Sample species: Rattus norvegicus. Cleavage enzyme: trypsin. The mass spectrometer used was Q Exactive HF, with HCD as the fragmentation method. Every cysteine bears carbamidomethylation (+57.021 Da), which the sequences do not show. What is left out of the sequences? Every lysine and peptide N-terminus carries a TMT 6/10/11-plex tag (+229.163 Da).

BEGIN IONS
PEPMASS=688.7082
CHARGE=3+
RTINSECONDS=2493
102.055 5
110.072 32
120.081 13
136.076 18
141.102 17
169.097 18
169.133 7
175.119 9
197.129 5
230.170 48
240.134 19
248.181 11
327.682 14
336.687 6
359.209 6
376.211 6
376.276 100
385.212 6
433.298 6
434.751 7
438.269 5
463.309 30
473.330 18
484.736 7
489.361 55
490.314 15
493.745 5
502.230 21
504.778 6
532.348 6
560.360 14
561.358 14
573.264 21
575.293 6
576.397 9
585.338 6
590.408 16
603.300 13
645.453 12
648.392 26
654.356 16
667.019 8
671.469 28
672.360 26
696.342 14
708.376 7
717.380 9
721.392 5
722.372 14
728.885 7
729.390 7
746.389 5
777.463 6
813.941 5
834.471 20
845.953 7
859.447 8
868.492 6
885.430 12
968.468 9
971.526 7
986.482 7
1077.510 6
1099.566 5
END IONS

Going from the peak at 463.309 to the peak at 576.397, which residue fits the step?
Observed 113.088, residue mass 113.084, matched to leucine or isoleucine (L/I).

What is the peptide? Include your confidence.
GNSSFYTLTSSNISK [0.99]

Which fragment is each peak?
m/z 376.276: y1
m/z 230.170: tag ion
m/z 463.309: y2
m/z 136.076: immonium Y
m/z 722.372: b5
m/z 120.081: immonium F
m/z 885.430: b6
m/z 968.468: b7-18
m/z 576.397: y3
m/z 986.482: b7
m/z 575.293: b4
m/z 777.463: y5
m/z 1099.566: b8